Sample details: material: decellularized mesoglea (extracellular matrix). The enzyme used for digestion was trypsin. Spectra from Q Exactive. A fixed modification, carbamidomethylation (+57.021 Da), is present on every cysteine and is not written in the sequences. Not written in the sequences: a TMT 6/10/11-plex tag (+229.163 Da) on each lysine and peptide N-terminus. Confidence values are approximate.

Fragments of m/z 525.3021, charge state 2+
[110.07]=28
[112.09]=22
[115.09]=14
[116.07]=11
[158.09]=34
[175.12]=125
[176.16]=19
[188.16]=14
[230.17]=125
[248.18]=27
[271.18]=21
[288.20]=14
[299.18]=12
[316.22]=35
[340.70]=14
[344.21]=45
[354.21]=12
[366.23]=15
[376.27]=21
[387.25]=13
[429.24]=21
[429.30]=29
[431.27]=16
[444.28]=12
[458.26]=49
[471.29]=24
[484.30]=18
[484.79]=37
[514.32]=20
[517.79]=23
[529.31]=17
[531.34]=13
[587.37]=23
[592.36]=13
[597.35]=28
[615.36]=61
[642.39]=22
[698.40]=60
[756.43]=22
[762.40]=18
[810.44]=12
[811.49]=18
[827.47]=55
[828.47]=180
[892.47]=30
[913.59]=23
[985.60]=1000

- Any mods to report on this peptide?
  Yes, record oxidation on M5.

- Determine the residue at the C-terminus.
  Arginine (R)

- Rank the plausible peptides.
  NLGTM[Oxidation]LR 98%

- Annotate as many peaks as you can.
  112.09 = Imm-R-NH3, 158.09 = y1-NH3, 175.12 = y1, 230.17 = whole tag, 271.18 = y2-NH3, 288.20 = y2, 316.22 = a1, 344.21 = b1, 429.30 = a2, 514.32 = b3, 529.31 = y5-CH4SO, 587.37 = a4, 597.35 = b4-H2O, 615.36 = b4, 642.39 = y6-CH4SO, 698.40 = b5-CH4SO, 762.40 = b5